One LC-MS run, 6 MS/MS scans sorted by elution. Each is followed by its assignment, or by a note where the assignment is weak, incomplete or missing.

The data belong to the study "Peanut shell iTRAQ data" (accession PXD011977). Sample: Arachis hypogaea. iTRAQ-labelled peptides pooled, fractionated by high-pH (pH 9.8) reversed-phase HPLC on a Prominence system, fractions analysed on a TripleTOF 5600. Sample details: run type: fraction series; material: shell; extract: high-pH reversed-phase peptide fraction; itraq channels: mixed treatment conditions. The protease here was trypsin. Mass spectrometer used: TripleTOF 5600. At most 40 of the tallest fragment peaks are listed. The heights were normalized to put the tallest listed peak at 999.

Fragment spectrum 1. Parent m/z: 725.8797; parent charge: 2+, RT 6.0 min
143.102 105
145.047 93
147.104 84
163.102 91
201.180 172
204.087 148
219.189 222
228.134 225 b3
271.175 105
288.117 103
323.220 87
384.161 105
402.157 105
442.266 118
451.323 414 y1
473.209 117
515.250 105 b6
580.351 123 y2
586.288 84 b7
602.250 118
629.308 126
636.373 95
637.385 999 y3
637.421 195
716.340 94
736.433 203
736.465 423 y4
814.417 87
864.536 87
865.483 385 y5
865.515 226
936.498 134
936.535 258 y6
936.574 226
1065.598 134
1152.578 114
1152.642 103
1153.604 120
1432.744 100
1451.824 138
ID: IGGASEAEVGEK(+304.21) - high

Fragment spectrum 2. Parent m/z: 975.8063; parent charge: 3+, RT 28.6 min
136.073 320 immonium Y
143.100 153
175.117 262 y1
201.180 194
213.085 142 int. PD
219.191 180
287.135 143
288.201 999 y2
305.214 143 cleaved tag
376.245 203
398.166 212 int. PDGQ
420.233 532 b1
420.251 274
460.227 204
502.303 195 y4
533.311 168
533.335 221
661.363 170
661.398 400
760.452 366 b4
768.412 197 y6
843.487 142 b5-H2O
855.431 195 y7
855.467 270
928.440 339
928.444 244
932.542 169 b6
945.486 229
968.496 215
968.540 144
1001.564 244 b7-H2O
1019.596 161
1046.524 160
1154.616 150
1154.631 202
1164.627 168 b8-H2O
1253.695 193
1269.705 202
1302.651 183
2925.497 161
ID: (+304.21)-N(+0.98)LQVTASYPDGQSYQLSHEVDLR - fairly high

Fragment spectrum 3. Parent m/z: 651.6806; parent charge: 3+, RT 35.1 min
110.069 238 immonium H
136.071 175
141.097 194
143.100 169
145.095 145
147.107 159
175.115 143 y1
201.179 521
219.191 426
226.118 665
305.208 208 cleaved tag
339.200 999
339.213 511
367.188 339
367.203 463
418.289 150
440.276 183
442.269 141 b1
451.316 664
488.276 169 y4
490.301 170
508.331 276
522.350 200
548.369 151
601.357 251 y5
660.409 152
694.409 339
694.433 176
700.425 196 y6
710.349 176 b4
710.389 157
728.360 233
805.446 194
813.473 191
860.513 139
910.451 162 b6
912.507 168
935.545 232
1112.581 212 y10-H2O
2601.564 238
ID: (+304.21)-HN(-17.03)GNISLDDVIEIAR - very low or (+304.21)-HNGN(-17.03)ISLDDVIEIAR - very low

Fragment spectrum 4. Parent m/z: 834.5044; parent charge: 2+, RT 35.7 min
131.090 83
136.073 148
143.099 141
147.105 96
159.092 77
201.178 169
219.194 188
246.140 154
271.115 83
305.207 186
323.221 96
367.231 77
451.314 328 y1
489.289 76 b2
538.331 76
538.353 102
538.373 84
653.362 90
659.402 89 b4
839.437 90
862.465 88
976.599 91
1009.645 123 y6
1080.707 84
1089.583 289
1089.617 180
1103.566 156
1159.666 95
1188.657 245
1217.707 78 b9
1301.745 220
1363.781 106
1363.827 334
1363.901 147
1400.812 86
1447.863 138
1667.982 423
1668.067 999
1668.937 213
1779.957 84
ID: (+304.21)-PSVAGFLLQK(+304.21) - very low

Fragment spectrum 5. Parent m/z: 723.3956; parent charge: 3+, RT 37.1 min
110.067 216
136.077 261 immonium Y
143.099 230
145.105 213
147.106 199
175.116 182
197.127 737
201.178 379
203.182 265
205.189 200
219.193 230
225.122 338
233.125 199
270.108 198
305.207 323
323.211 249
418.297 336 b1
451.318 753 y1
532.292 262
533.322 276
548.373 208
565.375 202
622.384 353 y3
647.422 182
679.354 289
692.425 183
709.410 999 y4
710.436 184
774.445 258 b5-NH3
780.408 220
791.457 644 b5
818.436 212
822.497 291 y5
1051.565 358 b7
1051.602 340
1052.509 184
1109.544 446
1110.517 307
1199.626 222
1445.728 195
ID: (+304.21)-LTQSGPYFFISGNK(+304.21) as its M+1 isotope - high

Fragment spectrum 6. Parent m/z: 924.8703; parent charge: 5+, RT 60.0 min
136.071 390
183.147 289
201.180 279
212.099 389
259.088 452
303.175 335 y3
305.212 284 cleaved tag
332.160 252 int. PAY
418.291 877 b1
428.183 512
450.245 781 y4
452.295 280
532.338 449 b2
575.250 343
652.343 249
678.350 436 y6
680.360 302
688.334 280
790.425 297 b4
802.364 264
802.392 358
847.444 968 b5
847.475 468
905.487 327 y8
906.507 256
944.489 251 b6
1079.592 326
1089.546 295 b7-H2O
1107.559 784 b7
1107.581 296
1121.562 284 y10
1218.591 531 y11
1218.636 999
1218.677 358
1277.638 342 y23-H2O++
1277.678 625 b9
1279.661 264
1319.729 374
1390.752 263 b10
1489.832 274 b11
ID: (+304.21)-INEEGPYIGLVIPNSFELNPLLQNPAYTPSENIIDFAGR as its M+1 isotope - very low or (+304.21)-INEEGPYIGLVIPN(+0.98)SFELNPLLQNPAYTPSENIIDFAGR - very low or (+304.21)-INEEGPYIGLVIPNSFELN(+0.98)PLLQNPAYTPSENIIDFAGR - very low or (+304.21)-INEEGPYIGLVIPNSFELNPLLQN(+0.98)PAYTPSENIIDFAGR - very low